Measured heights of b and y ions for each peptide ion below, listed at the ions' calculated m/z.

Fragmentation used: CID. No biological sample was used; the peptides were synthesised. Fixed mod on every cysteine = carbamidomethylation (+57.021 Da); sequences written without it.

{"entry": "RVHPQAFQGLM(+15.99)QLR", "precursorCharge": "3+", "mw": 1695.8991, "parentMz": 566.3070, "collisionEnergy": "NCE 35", "peakList": [[175.12,45,"y1+"],[197.12,16,"b3++"],[208.63,1,"y3++"],[256.18,24,"b2+"],[282.15,16,"y4++"],[288.20,36,"y2+"],[309.68,334,"b5++"],[338.69,25,"y5++"],[345.20,413,"b6++"],[367.20,35,"y6++"],[393.24,999,"b3+"],[416.26,121,"y3+"],[418.73,195,"b7++"],[431.23,62,"y7++"],[490.29,176,"b4+"],[504.77,110,"y8++"],[511.27,204,"b9++"],[540.29,62,"y9++"],[567.81,1,"b10++"],[604.32,27,"y10++"],[618.35,94,"b5+"],[641.33,87,"b11++"],[652.84,828,"y11++"],[676.38,114,"y5+"],[689.38,164,"b6+"],[705.36,93,"b12++"],[721.37,54,"y12++"],[733.40,634,"y6+"],[761.90,168,"b13++"],[770.91,11,"y13++"],[836.45,141,"b7+"],[861.46,272,"y7+"],[964.51,36,"b8+"],[1008.53,105,"y8+"],[1021.53,16,"b9+"],[1079.57,116,"y9+"],[1134.62,3,"b10+"],[1207.63,6,"y10+"],[1281.65,1,"b11+"],[1304.68,2,"y11+"]]}

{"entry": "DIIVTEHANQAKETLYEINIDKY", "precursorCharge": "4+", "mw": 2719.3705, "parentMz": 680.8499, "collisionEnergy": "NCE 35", "peakList": [[213.11,5,"y3++"],[229.12,53,"b2+"],[310.18,38,"y2+"],[326.67,25,"y5++"],[342.20,57,"b3+"],[383.21,71,"y6++"],[404.71,9,"b7++"],[425.20,141,"y3+"],[440.23,10,"b8++"],[441.27,26,"b4+"],[447.73,21,"y7++"],[497.25,61,"b9++"],[510.27,22,"y12+++"],[517.60,30,"b14+++"],[529.26,53,"y8++"],[538.29,161,"y4+"],[542.32,48,"b5+"],[555.29,25,"b15+++"],[561.28,36,"b10++"],[576.63,80,"y14+++"],[585.81,36,"y9++"],[609.65,90,"b16+++"],[614.65,65,"y15+++"],[636.33,105,"y10++"],[638.33,64,"y16+++"],[652.33,521,"y5+"],[652.66,521,"b17+++"],[671.36,14,"b6+"],[690.36,111,"b18+++"],[700.85,17,"y11++"],[725.37,29,"b13++"],[728.37,121,"b19+++"],[760.71,117,"y19+++"],[765.41,130,"y6+"],[766.07,358,"b20+++"],[775.89,64,"b14++"],[800.42,42,"y13++"],[804.41,82,"b21+++"],[808.42,91,"b7+"],[831.43,796,"y21+++"],[832.44,497,"b15++"],[847.11,601,"b22+++"],[864.45,172,"y14++"],[879.46,209,"b8+"],[894.46,63,"y7+"],[913.97,247,"b16++"],[921.47,68,"y15++"],[956.99,12,"y16++"],[978.49,999,"b17++"],[993.50,23,"b9+"],[1025.52,11,"y17++"],[1035.03,232,"b18++"],[1057.52,22,"y8+"],[1092.05,199,"b19++"],[1121.56,24,"b10+"],[1140.56,9,"y19++"],[1148.59,149,"b20++"],[1170.60,3,"y9+"],[1192.60,52,"b11+"],[1206.11,192,"b21++"],[1246.64,1,"y21++"],[1271.65,2,"y10+"],[1320.69,1,"b12+"],[1400.69,1,"y11+"],[1449.73,1,"b13+"]]}

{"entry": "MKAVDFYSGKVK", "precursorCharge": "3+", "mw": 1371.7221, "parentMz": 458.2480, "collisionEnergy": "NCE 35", "peakList": [[147.11,26,"y1+"],[166.09,5,"b3++"],[216.15,9,"y4++"],[246.18,41,"y2+"],[260.14,163,"b2+"],[273.14,16,"b5++"],[331.18,23,"b3+"],[341.20,114,"y6++"],[346.68,43,"b6++"],[374.28,16,"y3+"],[414.73,561,"y7++"],[428.21,93,"b7++"],[430.25,55,"b4+"],[431.30,170,"y4+"],[471.72,17,"b8++"],[472.25,103,"y8++"],[500.23,39,"b9++"],[518.33,554,"y5+"],[521.78,86,"y9++"],[545.28,195,"b5+"],[557.30,999,"y10++"],[564.28,21,"b10++"],[613.82,56,"b11++"],[621.35,422,"y11++"],[681.39,99,"y6+"],[692.34,169,"b6+"],[828.46,17,"y7+"],[855.41,40,"b7+"],[943.49,15,"y8+"],[999.46,1,"b9+"],[1042.56,3,"y9+"],[1113.59,2,"y10+"],[1127.56,2,"b10+"]]}

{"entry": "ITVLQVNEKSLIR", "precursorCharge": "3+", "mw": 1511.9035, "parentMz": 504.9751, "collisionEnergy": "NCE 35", "peakList": [[175.12,11,"y1+"],[201.15,7,"y3++"],[215.14,137,"b2+"],[288.20,5,"y2+"],[308.71,11,"y5++"],[314.21,21,"b3+"],[373.23,11,"y6++"],[401.29,7,"y3+"],[427.29,23,"b4+"],[430.25,45,"y7++"],[479.79,85,"y8++"],[488.32,32,"y4+"],[513.30,4,"b9++"],[543.82,222,"y9++"],[555.35,17,"b5+"],[556.82,5,"b10++"],[600.36,325,"y10++"],[616.41,11,"y5+"],[649.89,999,"y11++"],[654.42,13,"b6+"],[700.42,469,"y12++"],[745.46,1,"y6+"],[768.46,3,"b7+"],[859.50,4,"y7+"],[897.50,3,"b8+"],[958.57,1,"y8+"],[1086.63,1,"y9+"],[1112.63,1,"b10+"],[1199.71,1,"y10+"],[1225.72,1,"b11+"]]}

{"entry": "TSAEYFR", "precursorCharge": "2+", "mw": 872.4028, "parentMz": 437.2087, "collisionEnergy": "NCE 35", "peakList": [[175.12,21,"y1+"],[189.09,274,"b2+"],[260.12,29,"b3+"],[322.19,79,"y2+"],[343.17,70,"y5++"],[386.68,36,"y6++"],[389.17,92,"b4+"],[485.25,255,"y3+"],[552.23,25,"b5+"],[614.29,269,"y4+"],[685.33,999,"y5+"],[699.30,12,"b6+"],[772.36,70,"y6+"]]}

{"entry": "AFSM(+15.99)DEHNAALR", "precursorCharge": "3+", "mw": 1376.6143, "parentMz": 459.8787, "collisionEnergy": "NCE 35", "peakList": [[175.12,1,"y1+"],[219.11,81,"b2+"],[272.66,1,"y5++"],[288.20,6,"y2+"],[306.14,9,"b3+"],[341.19,11,"y6++"],[359.24,15,"y3+"],[405.71,70,"y7++"],[417.66,6,"b7++"],[430.28,33,"y4+"],[453.18,5,"b4+"],[463.23,5,"y8++"],[474.68,2,"b8++"],[510.20,7,"b9++"],[536.75,34,"y9++"],[544.32,13,"y5+"],[545.72,7,"b10++"],[568.21,16,"b5+"],[580.26,999,"y10++"],[602.26,2,"b11++"],[653.80,40,"y11++"],[681.38,1,"y6+"],[697.25,2,"b6+"],[834.31,1,"b7+"],[925.45,2,"y8+"],[948.35,1,"b8+"]]}

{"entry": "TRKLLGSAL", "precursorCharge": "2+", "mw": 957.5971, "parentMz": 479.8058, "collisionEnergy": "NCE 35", "peakList": [[203.14,156,"y2+"],[250.17,7,"b4++"],[258.16,151,"b2+"],[290.17,33,"y3+"],[306.71,69,"b5++"],[335.22,123,"b6++"],[347.19,109,"y4+"],[351.23,35,"y7++"],[378.74,217,"b7++"],[386.25,154,"b3+"],[414.26,999,"b8++"],[429.28,47,"y8++"],[460.28,132,"y5+"],[499.34,268,"b4+"],[573.36,43,"y6+"],[612.42,659,"b5+"],[669.44,279,"b6+"],[701.46,112,"y7+"],[756.47,115,"b7+"],[827.51,140,"b8+"]]}

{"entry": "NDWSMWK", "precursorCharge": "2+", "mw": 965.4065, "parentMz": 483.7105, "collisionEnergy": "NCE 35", "peakList": [[147.11,35,"y1+"],[230.08,309,"b2+"],[333.19,185,"y2+"],[369.18,38,"y5++"],[416.16,218,"b3+"],[426.69,46,"y6++"],[464.23,112,"y3+"],[503.19,43,"b4+"],[551.26,464,"y4+"],[634.23,21,"b5+"],[737.34,999,"y5+"],[820.31,83,"b6+"],[852.37,90,"y6+"]]}

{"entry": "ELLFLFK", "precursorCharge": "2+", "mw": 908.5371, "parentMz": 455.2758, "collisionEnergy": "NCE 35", "peakList": [[147.11,32,"y1+"],[243.13,24,"b2+"],[277.67,6,"y4++"],[294.18,490,"y2+"],[334.21,75,"y5++"],[356.22,9,"b3+"],[390.75,3,"y6++"],[407.27,999,"y3+"],[503.29,2,"b4+"],[554.33,452,"y4+"],[616.37,6,"b5+"],[667.42,139,"y5+"],[763.44,3,"b6+"]]}

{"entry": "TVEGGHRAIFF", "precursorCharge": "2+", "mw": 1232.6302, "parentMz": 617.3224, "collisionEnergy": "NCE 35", "peakList": [[201.12,52,"b2+"],[291.14,1,"b6++"],[313.15,304,"y2+"],[327.19,4,"y5++"],[330.17,23,"b3+"],[369.19,29,"b7++"],[387.19,6,"b4+"],[395.72,19,"y6++"],[404.71,234,"b8++"],[424.23,10,"y7++"],[426.24,45,"y3+"],[444.21,7,"b5+"],[452.74,76,"y8++"],[461.25,441,"b9++"],[497.28,17,"y4+"],[517.26,421,"y9++"],[534.78,999,"b10++"],[566.80,55,"y10++"],[581.27,44,"b6+"],[653.38,85,"y5+"],[737.37,71,"b7+"],[790.44,65,"y6+"],[808.41,113,"b8+"],[847.46,57,"y7+"],[904.48,230,"y8+"],[921.49,531,"b9+"],[1033.52,259,"y9+"],[1068.56,21,"b10+"],[1132.59,1,"y10+"]]}

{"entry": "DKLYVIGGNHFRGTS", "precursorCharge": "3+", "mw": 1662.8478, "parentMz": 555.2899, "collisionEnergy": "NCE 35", "peakList": [[179.11,1,"b3++"],[207.10,5,"y2+"],[244.13,73,"b2+"],[264.12,4,"y3+"],[284.15,5,"y5++"],[310.18,4,"b5++"],[352.68,35,"y6++"],[357.21,94,"b3+"],[395.23,4,"b7++"],[409.70,20,"y7++"],[420.22,29,"y4+"],[438.21,38,"y8++"],[466.72,131,"y9++"],[520.28,115,"b4+"],[523.26,191,"y10++"],[549.29,13,"b10++"],[567.29,71,"y5+"],[572.80,137,"y11++"],[619.34,33,"b5+"],[622.82,13,"b11++"],[654.33,526,"y12++"],[700.88,12,"b12++"],[704.35,45,"y6+"],[710.87,999,"y13++"],[729.39,9,"b13++"],[732.43,30,"b6+"],[774.92,4,"y14++"],[779.91,41,"b14++"],[789.45,11,"b7+"],[818.39,14,"y7+"],[846.47,11,"b8+"],[875.41,27,"y8+"],[932.43,74,"y9+"],[960.51,8,"b9+"],[1045.52,33,"y10+"],[1144.59,6,"y11+"],[1307.65,1,"y12+"]]}

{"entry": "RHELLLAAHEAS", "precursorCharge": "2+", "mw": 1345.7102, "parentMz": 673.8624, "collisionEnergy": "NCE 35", "peakList": [[294.17,16,"b2+"],[306.13,3,"y3+"],[381.73,13,"b6++"],[406.22,2,"y8++"],[417.25,16,"b7++"],[423.21,18,"b3+"],[443.19,75,"y4+"],[452.77,39,"b8++"],[514.23,50,"y5+"],[521.30,196,"b9++"],[527.28,5,"y10++"],[536.29,15,"b4+"],[585.82,999,"b10++"],[595.81,8,"y11++"],[621.34,883,"b11++"],[649.38,66,"b5+"],[698.35,20,"y7+"],[762.46,109,"b6+"],[811.43,7,"y8+"],[833.50,151,"b7+"],[904.54,297,"b8+"],[924.51,8,"y9+"],[1041.60,46,"b9+"],[1053.56,9,"y10+"],[1190.62,18,"y11+"]]}

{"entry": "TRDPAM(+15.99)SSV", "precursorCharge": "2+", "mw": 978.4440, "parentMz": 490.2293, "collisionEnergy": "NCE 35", "peakList": [[205.12,113,"y2+"],[235.62,1,"b4++"],[258.16,123,"b2+"],[292.15,191,"y3+"],[344.66,80,"b6++"],[373.18,100,"b3+"],[388.17,72,"b7++"],[431.69,999,"b8++"],[439.19,98,"y4+"],[470.24,8,"b4+"],[510.22,5,"y5+"],[541.27,143,"b5+"],[607.28,80,"y6+"],[688.31,537,"b6+"],[722.30,176,"y7+"],[775.34,233,"b7+"],[862.37,211,"b8+"],[878.40,1,"y8+"]]}

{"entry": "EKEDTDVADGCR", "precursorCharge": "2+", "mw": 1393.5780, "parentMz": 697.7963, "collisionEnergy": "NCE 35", "peakList": [[258.14,55,"b2+"],[335.15,30,"y2+"],[339.16,11,"y6++"],[359.65,1,"b6++"],[387.19,133,"b3+"],[392.17,999,"y3+"],[409.18,3,"b7++"],[447.19,1,"y8++"],[502.21,138,"b4+"],[504.71,5,"y9++"],[507.20,324,"y4+"],[530.73,2,"b10++"],[569.23,17,"y10++"],[578.24,867,"y5+"],[603.26,54,"b5+"],[633.27,314,"y11++"],[677.30,632,"y6+"],[718.29,179,"b6+"],[792.33,418,"y7+"],[817.36,133,"b7+"],[888.39,76,"b8+"],[893.38,514,"y8+"],[1003.42,449,"b9+"],[1008.41,508,"y9+"],[1060.44,10,"b10+"],[1137.45,682,"y10+"],[1220.47,24,"b11+"],[1265.54,3,"y11+"]]}